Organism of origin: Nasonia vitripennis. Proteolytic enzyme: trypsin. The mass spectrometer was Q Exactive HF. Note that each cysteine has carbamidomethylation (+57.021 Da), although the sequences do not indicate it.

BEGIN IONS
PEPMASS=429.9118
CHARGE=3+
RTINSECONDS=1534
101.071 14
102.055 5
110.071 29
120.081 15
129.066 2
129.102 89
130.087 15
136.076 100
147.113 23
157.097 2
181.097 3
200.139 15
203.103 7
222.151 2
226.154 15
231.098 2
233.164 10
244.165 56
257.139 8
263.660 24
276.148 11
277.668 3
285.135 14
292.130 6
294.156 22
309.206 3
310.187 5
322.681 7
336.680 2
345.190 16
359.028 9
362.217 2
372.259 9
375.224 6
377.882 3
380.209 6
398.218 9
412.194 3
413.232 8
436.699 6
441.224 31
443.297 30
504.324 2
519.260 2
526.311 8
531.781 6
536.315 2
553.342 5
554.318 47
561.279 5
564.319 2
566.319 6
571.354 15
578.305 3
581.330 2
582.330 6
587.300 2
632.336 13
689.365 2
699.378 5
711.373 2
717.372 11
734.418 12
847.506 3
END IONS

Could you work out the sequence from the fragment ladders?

Neutral precursor mass: 1286.714 Da, from m/z 429.9118 at charge 3+.

Reading the y ions from the C-terminus, with water plus a proton (19.018) as the start:
y1 147.113: +128.095 = K
y2 244.165: +97.052 = P
y3 372.259: +128.094 = K
y4 443.297: +71.038 = A
y5 571.354: +128.057 = Q
y6 734.418: +163.064 = Y
y7 847.506: +113.088 = L/I
Remaining mass between the last y ion and MH+: 440.21 = a gap (residues unknown)

For the b series, read from the N-terminus and start from a proton (1.007):
b? 157.097: +156.090 = a gap consistent with R, or G + V
b? 294.156: +137.059 = H
b? 441.224: +147.068 = F
b? 717.372: +276.148 = a gap consistent with L/I + Y

Putting the steps together: [156.090]HFLYQAKPK. This is not a full sequence. Mass does not tell L from I, so L stands for either.

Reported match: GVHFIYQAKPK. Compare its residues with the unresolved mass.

Gap 156.090 -> GV (156.090)
The peptide's calculated mass is 1286.714 Da.

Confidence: firm
Peak annotations:
101.071,immonium Q
110.071,immonium H
120.081,immonium F
129.102,a2+
130.087,y1-NH3+
136.076,immonium Y
147.113,y1+
157.097,b2+
200.139,int AK
222.151,y4++
226.154,y2-H2O+
244.165,y2+
257.139,int HF-CO
276.148,b3-H2O+
277.668,y5-NH3++
285.135,int HF
292.130,int YQ
294.156,b3+
372.259,y3+
377.882,y9+++
398.218,int HFI
413.232,a4+
441.224,b4+
443.297,y4+
561.279,int HFIY
566.319,y9++
571.354,y5+
717.372,b6+
734.418,y6+
847.506,y7+